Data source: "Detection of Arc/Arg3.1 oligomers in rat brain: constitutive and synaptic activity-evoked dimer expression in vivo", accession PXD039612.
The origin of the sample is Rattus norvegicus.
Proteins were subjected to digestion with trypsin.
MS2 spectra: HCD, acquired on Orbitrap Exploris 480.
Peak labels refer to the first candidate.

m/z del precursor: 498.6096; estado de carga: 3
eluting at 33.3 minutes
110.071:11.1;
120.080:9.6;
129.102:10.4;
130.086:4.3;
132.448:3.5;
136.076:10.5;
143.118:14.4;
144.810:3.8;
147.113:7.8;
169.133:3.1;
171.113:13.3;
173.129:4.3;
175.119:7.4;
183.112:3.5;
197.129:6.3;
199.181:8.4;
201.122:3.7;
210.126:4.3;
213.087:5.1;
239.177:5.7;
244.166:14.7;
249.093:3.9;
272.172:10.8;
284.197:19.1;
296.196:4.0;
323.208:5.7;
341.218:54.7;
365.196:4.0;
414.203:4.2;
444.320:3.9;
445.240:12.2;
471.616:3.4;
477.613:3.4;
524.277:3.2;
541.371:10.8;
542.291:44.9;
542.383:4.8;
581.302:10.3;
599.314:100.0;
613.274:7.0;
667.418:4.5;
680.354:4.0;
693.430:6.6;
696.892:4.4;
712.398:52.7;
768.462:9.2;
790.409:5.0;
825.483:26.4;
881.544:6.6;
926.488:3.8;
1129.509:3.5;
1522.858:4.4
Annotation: 147.11 -> y1, 244.17 -> y2, 341.22 -> y3, 171.11 -> y3(2+), 667.42 -> y6, 768.46 -> y7, 881.54 -> y8, 696.89 -> y12(2+), 249.09 -> b2, 613.27 -> b5, 414.20 -> b7(2+), 926.49 -> b8, 129.10 -> y1-18, 130.09 -> y1-17, 323.21 -> y3-18, 365.20 -> int. QVH, 110.07 -> H immonium
Best candidate: TM(ox)QVHLTVQVPPK
Confidence in the match: 99%
Modifications: oxidation on M2
Chemical formula: C66H112N18O19S
Theoretical neutral mass: 1492.8072 Da
Share of listed intensity explained: 28%
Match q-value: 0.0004
Organism: Rattus norvegicus
Order taken from the database: Q3-H5, Q9-V10
Likely also present: AVILGPPGSGK (2+, m/z 498.30): 284.20 -> b3, 445.24 -> y5, 542.29 -> y6, 599.31 -> y7, 712.40 -> y8, 825.48 -> y9